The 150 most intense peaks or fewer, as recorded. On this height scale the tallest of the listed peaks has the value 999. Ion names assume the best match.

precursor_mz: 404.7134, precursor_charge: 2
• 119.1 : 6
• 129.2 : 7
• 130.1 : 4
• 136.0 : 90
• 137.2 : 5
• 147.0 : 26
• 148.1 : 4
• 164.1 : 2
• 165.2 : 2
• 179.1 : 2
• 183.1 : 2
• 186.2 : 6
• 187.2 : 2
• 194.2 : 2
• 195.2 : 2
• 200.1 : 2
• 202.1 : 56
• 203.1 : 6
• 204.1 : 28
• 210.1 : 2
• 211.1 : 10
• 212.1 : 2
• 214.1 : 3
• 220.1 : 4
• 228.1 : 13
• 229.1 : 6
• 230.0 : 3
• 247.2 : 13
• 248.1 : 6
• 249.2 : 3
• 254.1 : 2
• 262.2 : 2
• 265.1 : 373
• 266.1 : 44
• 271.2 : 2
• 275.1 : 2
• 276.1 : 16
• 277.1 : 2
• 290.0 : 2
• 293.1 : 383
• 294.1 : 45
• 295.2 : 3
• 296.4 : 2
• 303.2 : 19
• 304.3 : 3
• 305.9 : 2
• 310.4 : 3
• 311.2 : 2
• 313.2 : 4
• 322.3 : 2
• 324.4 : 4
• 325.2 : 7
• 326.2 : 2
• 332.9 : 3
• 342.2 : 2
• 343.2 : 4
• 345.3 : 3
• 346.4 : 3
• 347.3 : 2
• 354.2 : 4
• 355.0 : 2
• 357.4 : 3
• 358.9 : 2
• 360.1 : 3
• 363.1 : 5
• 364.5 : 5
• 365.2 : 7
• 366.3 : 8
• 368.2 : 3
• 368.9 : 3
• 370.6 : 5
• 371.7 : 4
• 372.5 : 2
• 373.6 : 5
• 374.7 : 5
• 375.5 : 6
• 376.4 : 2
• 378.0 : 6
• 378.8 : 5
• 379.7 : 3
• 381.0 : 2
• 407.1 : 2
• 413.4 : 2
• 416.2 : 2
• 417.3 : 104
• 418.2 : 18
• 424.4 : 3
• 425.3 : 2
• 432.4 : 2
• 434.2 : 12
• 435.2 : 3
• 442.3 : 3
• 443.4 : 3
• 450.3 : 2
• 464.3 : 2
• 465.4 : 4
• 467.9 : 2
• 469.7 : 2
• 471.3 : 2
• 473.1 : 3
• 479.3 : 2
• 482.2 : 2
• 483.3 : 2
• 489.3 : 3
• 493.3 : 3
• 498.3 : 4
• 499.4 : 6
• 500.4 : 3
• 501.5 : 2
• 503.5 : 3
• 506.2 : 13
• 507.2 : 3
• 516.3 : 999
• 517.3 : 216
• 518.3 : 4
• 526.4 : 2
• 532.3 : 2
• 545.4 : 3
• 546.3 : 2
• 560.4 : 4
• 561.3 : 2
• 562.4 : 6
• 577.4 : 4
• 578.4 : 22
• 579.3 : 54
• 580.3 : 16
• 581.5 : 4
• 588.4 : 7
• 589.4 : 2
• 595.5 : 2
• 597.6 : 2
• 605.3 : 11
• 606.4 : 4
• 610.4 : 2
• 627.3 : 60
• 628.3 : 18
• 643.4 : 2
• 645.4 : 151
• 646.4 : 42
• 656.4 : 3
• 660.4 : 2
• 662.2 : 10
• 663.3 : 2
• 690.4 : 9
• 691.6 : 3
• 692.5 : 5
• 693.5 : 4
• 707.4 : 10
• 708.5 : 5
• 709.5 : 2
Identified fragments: 147.0 y1, 204.1 y2, 417.3 y4, 516.3 y5, 645.4 y6, 293.1 b2, 627.3 y6-H2O, 265.1 a2, 418.2 y4 M+1, 517.3 y5 M+1, 628.3 y6-H2O M+1, 646.4 y6 M+1
Call: YEVNVGK [confident, 99%]
Modifications: none; Formula: C36H57N9O12; Theoretical neutral mass: 807.4127 Da; Share of listed intensity explained: 74%; Bond coverage: 5 of 6; Organism: Mesomycoplasma hyopneumoniae; Measured neutral mass: 807.412 Da; Residues whose order the peaks leave open: N4-V5

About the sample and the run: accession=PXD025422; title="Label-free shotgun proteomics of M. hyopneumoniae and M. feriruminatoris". Species in the dataset: Mesomycoplasma hyopneumoniae 232 and Mycoplasma feriruminatoris. Sample details: strain: 232; material: cells; medium: Hayflick medium without glucose with 0.5% sodium pyruvate; time: 48 h growth. Proteins were cut into peptides with trypsin. Fragmentation: CID; instrument: LTQ Orbitrap Velos. Expect fragment mass errors of up to 0.5 m/z.